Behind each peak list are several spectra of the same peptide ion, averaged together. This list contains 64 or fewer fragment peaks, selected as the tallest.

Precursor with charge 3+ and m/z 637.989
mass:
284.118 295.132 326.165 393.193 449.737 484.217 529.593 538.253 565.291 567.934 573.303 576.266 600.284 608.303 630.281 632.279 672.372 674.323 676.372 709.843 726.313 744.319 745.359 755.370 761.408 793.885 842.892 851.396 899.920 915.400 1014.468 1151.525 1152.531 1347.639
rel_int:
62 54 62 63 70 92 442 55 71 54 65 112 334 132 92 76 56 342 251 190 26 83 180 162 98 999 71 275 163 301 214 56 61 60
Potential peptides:
- LPDPAAPVHVC(cam)FFANTR - firm, 99%
Elemental formula: C87H130N24O23S
Calculated mass: 1910.9461 Da
Share of listed intensity explained: 84%
Backbone bonds with an ion: 11 of 16
Interpreted peaks: 793.89 -> y14²⁺, 529.59 -> y14³⁺, 674.32 -> y11²⁺, 600.28 -> y16³⁺, 915.40 -> y7, 851.40 -> y15²⁺, 1014.47 -> y8, 709.84 -> y12²⁺, 745.36 -> y13²⁺, 899.92 -> y16²⁺, 755.37 -> y6, 608.30 -> y5, 576.27 -> y9²⁺, 761.41 -> b8, 565.29 -> b6, 842.89 -> y15-NH3²⁺, 449.74 -> b9²⁺, 573.30 -> int. PAAPVH, 284.12 -> int. DPA, 326.17 -> b3, 1152.53 -> y9 iso1, 1347.64 -> y11, 1151.53 -> y9, 567.93 -> y15³⁺

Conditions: The sample was sourced from Zea mays. Fragmented by CID.